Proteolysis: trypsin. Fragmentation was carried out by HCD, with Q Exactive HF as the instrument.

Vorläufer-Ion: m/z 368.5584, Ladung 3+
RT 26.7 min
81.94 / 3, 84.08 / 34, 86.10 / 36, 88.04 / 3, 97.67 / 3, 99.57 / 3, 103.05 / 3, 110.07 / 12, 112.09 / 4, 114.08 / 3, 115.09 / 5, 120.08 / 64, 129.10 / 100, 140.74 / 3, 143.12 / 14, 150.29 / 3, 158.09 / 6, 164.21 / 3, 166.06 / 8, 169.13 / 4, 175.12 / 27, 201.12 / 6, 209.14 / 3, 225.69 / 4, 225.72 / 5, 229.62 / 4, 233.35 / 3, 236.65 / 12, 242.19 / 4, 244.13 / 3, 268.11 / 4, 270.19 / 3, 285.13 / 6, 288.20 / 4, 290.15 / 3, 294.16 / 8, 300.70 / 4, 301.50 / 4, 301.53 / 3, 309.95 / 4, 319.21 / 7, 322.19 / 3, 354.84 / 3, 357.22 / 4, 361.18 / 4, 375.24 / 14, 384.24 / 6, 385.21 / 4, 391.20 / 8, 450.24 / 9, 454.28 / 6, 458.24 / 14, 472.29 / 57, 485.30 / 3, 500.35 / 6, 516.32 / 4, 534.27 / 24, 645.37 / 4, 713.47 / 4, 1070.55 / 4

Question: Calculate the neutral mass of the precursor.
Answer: The calculation (m/z − 1.00728) × 3 returns 1102.653 Da.

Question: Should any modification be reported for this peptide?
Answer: No, none to report.

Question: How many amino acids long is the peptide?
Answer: The peptide is 9 residues long.

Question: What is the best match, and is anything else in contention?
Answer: FKDLKPSLR
Certainty: confident, 98%

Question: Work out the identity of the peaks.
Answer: 84.08 is K-17 immonium, 86.10 is L/I immonium, 88.04 is D immonium, 112.09 is R-17 immonium, 120.08 is F immonium, 158.09 is y1-17, 175.12 is y1, 201.12 is internal-SL, 236.65 is y4^2, 242.19 is internal-LK, 244.13 is b4-17^2, 270.19 is y2-18, 288.20 is y2, 300.70 is y5^2, 357.22 is y3-18, 375.24 is y3, 391.20 is b3, 454.28 is y4-18, 472.29 is y4, 713.47 is y6

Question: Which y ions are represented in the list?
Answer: y1, y2, y3, y4, y5 and y6.

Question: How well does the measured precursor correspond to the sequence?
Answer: The deviation from the calculated m/z of 368.5572 is +3.2 ppm.